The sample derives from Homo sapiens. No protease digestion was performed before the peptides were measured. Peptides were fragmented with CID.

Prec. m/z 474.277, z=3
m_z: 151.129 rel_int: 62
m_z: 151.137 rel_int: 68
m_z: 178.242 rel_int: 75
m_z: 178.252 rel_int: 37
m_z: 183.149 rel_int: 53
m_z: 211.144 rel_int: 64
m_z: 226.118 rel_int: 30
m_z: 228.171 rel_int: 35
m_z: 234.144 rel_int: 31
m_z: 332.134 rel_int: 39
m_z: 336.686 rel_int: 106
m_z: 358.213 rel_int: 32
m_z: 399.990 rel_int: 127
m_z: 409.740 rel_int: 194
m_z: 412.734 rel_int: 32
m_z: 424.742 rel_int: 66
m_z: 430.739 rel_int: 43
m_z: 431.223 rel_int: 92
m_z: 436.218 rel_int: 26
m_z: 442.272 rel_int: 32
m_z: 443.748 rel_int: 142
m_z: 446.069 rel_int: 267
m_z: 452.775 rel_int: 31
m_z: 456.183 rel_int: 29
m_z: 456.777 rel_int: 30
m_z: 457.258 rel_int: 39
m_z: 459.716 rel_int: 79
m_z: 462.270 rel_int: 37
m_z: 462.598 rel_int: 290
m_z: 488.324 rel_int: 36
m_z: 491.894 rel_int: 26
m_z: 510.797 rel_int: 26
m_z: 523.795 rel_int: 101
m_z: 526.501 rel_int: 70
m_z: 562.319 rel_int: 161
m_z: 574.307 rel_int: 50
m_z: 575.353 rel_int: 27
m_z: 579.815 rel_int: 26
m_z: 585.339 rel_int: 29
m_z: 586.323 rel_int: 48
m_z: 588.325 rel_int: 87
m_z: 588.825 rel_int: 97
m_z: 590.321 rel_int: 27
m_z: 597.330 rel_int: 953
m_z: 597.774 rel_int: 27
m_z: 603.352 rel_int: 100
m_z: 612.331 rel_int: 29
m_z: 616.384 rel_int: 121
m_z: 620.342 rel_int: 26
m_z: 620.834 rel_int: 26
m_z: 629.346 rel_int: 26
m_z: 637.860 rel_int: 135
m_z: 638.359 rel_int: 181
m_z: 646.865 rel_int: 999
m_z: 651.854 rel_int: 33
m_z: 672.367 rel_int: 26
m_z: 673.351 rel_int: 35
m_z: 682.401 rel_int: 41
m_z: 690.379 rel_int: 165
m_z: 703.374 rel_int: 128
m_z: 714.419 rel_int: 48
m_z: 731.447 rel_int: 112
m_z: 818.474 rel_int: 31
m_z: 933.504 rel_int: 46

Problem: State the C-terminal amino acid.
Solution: That is lysine (K).

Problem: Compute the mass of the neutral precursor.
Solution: The m/z less the proton mass (1.00728), all multiplied by 3, is 1419.809 Da.

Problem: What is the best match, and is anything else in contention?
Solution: KVFIDKQTNLSK - confident, 99%

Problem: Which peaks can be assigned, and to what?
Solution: b2-NH3 = 211.14, b2 = 228.17, y2 = 234.14, y6-H2O++ = 336.69, b3-NH3 = 358.21, y7++ = 409.74, b4 = 488.32, y9++ = 523.80, y5 = 562.32, a5 = 575.35, b5-H2O = 585.34, b5-NH3 = 586.32, y10-H2O++ = 588.33, y10-H2O++ isotope = 588.83, y10++ = 597.33, b5 = 603.35, b11-NH3++ = 629.35, b11++ = 637.86, b11++ isotope = 638.36, y11++ = 646.87, y6-H2O = 672.37, y6-NH3 = 673.35, y6 = 690.38, b6-NH3 = 714.42, b6 = 731.45, y7 = 818.47, y8 = 933.50

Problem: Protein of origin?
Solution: CUGBP Elav-like family member 1 (CELF1, Q92879), residues 431 to 442 (shared; other genes: 1).

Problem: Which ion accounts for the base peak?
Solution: Assignment for m/z 646.865: y11++, i.e. the last 11 residues (VFIDKQTNLSK), charge 2+.

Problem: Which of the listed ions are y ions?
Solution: y2, y5, y6, y7, y8, y9, y10 and y11.